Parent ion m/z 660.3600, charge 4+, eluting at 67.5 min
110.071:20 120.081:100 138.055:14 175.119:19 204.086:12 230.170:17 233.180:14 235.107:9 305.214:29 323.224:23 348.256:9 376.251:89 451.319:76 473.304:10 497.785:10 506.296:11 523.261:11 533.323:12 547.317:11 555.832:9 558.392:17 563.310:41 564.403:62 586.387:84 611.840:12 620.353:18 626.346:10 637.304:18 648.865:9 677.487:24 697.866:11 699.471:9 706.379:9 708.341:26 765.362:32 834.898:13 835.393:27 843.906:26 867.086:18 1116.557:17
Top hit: QLK[TMTpro]EHAVEGDC[Carbamidomethyl]DFQLLK[TMTpro] [almost certain, 99%]
PTMs: a TMTpro tag on K3, carbamidomethylation on C11 and a TMTpro tag on K17 | Chemical formula: C104[13C]14H190N26[15N]4O35S | Precursor mass error: +1.0 ppm | Cleavages seen: 9 of 16 | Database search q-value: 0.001 | Protein match: Alpha-2-HS-glycoprotein (AHSG, P02765) | Protein positions: 104-120 | Taxon: Homo sapiens
Annotation:
110.071 20 imm H
120.081 100 imm F
138.055 14 ?
175.119 19 ?
204.086 12 ?
230.170 17 ?
233.180 14 ?
235.107 9 ?
305.214 29 cleaved tag
323.224 23 ?
348.256 9 ?
376.251 89 ?
451.319 76 y1
473.304 10 ?
497.785 10 b6-NH3++
506.296 11 b6++
523.261 11 ?
533.323 12 ?
547.317 11 b7-NH3++
555.832 9 b7++
558.392 17 ?
563.310 41 ?
564.403 62 y2
586.387 84 ?
611.840 12 b8-NH3++
620.353 18 b8++
626.346 10 ?
637.304 18 ?
648.865 9 b9++
677.487 24 y3
697.866 11 b10-NH3++
699.471 9 ?
706.379 9 b10++
708.341 26 ?
765.362 32 ?
834.898 13 b12-H2O++
835.393 27 b12-NH3++
843.906 26 b12++
867.086 18 ?
1116.557 17 ?

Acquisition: The analysed material came from Homo sapiens. Peptides were generated by digestion with trypsin. The mass spectrometer used was Orbitrap Exploris 480, with HCD as the fragmentation method.